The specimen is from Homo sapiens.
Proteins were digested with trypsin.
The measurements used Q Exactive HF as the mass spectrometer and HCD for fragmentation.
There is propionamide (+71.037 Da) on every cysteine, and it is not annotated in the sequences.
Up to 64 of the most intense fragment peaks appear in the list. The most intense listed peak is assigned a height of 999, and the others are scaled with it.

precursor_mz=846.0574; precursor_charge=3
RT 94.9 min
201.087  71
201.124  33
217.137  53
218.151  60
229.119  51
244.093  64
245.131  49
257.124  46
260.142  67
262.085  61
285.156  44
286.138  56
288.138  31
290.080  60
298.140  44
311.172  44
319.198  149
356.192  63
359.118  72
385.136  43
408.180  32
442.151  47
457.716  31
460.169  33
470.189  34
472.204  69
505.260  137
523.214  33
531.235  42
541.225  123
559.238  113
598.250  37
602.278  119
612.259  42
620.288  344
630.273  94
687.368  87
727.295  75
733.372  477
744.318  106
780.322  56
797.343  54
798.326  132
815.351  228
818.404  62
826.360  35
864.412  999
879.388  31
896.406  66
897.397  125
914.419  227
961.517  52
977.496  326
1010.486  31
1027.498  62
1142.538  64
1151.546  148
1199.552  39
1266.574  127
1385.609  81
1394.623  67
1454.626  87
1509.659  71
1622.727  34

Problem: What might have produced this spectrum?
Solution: AEGSDVANAVLDGADCIMLS[Formyl]GETAK, probability 90%

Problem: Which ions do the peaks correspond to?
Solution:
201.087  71 b2
201.124  33 y2-NH3
217.137  53 int(IM-CO)
218.151  60 y2
229.119  51 int(LD)
244.093  64 int(DGA)
245.131  49 int(IM)
257.124  46 int(ANA)
260.142  67 int(CI-CO)
262.085  61 int(DC-CO)
285.156  44 int(VAN)
286.138  56 int(DVA)
288.138  31 int(CI)
290.080  60 int(DC)
298.140  44 ?
311.172  44 ?
319.198  149 y3
356.192  63 int(VANA)
359.118  72 int(DGAD)
385.136  43 ?
408.180  32 ?
442.151  47 b5-H2O
457.716  31 ?
460.169  33 b5
470.189  34 ?
472.204  69 ?
505.260  137 y5
523.214  33 ?
531.235  42 ?
541.225  123 b6-H2O
559.238  113 b6
598.250  37 ?
602.278  119 y6-H2O
612.259  42 b7-H2O
620.288  344 y6
630.273  94 b7
687.368  87 ?
727.295  75 b8-NH3
733.372  477 y7
744.318  106 b8
780.322  56 ?
797.343  54 b9-H2O
798.326  132 b9-NH3
815.351  228 b9
818.404  62 ?
826.360  35 ?
864.412  999 y8
879.388  31 ?
896.406  66 b10-H2O
897.397  125 b10-NH3
914.419  227 b10
961.517  52 ?
977.496  326 y9
1010.486  31 b11-NH3
1027.498  62 b11
1142.538  64 b12
1151.546  148 y10
1199.552  39 b13
1266.574  127 y11
1385.609  81 b15
1394.623  67 y13
1454.626  87 ?
1509.659  71 y14
1622.727  34 y15

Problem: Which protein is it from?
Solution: Pyruvate kinase PKM (PKM, P14618), residues 343 to 367.

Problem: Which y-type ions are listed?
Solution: y2, y3, y5, y6, y7, y8, y9, y10, y11, y13, y14 and y15.

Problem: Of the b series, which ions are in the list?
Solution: b2, b5, b6, b7, b8, b9, b10, b11, b12, b13 and b15.